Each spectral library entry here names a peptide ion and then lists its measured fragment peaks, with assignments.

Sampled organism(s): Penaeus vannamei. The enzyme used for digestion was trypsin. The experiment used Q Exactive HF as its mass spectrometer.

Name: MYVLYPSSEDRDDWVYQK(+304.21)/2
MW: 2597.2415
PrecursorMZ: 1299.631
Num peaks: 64
136.08 15 immonium Y
138.05 5
139.09 10
141.09 16
145.10 4
147.11 20
149.12 9
157.10 5
159.10 7
185.16 4 int VL-CO
201.18 13
203.18 47
204.09 5
205.19 24
213.16 5 int VL
219.09 3
219.19 8
221.19 26
222.09 5
223.20 14
235.14 4 int YV-CO
249.16 3 int LY-CO
263.14 8 int YV
267.12 49 a2
277.15 3 int LY
295.11 98 b2
305.21 10
342.16 4
376.22 14 int YVL
394.18 100 b3
396.18 3
408.20 5
413.15 5
451.31 42 y1
458.18 5
479.27 9 a4
507.26 17 b4
512.22 6
557.24 3
562.35 10 y2-NH3
579.37 9 y2
707.37 8
742.43 22 y3
841.51 6 y4
902.35 7
964.97 15 y13(2+)
1027.59 14 y5
1046.50 5 y14(2+)
1046.98 5
1103.05 5 y15(2+)
1142.61 5 y6
1187.50 3
1413.73 7 y8
1456.65 5 b12
1571.67 16 b13
1708.73 5
1828.85 4
1829.80 3
1856.83 4 b15
1911.91 4 y13-NH3
1928.93 23 y13
2091.96 4 y14
2093.00 4
2294.04 10
Confidence: confident

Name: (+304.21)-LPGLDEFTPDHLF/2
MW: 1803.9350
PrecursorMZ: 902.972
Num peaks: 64
110.07 56 immonium H
136.08 3
139.09 13
141.09 23
143.10 4
145.10 8
147.11 19
149.12 12
157.10 4
159.09 4
159.10 6
160.09 3
163.11 4
169.10 6
175.12 8
183.15 4
201.18 6
203.18 8
205.19 6
211.14 5
219.19 7
221.19 6
223.15 6
223.20 4
251.15 11
253.08 26
268.17 3 int PGL
282.18 6
304.22 15
305.21 21
322.15 9
350.14 18 int PDH
383.19 13 int PGLD
390.30 17 a1
394.17 5
397.21 5
404.28 3
416.23 10 y3
417.29 4
418.29 100 b1
435.24 4
451.31 6
463.23 9 int PDHL
512.24 5 int PGLDE
628.31 16 y5
659.31 3
729.35 3 y6
742.34 7
749.90 4
760.35 3
800.47 5 b5
823.48 4
929.52 6 b6
972.43 8
1076.59 4 b7
1081.49 4
1109.49 7
1177.63 5 b8
1194.57 3
1222.58 4
1387.65 10 y12
1388.67 8
1389.69 9
1501.79 3
Confidence: confident